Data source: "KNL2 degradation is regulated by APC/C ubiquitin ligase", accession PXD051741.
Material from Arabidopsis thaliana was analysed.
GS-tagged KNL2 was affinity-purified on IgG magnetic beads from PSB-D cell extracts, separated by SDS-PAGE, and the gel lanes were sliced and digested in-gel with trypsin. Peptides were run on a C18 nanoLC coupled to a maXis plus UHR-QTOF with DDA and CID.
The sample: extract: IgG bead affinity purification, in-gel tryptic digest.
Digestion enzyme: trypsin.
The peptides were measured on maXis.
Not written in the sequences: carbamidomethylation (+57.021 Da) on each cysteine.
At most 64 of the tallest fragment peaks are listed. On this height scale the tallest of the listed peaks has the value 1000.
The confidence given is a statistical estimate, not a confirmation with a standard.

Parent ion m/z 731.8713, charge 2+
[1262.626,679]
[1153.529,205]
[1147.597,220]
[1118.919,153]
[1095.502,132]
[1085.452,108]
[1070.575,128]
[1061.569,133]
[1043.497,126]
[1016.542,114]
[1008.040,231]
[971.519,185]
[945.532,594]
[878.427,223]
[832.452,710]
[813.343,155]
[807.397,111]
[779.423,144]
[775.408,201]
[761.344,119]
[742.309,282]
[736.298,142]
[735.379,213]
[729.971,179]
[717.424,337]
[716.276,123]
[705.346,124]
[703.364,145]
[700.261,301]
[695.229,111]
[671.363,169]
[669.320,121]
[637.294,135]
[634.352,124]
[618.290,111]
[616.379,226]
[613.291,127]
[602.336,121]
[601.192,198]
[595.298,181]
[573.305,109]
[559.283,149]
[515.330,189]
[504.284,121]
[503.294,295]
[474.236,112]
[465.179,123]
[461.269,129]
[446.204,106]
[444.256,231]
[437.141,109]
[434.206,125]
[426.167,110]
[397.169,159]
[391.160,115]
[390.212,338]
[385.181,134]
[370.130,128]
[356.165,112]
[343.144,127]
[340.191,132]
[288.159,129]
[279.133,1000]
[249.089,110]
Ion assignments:
- 288.159: a3
- 390.212: y3
- 503.294: y4
- 613.291: b6-18
- 616.379: y5
- 717.424: y6
- 832.452: y7
- 945.532: y8
- 1147.597: y10
- 1262.626: y11
Proposed sequence: SLDSDLDTLLSQR
Confidence: firm
Modifications: none
Theoretical neutral mass: 1461.7311 Da
Precursor error: -2.1 ppm
Bond coverage: 8 of 12
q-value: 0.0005
Order not fixed by the main ion series: S1-L2, S4-D5, S11-R13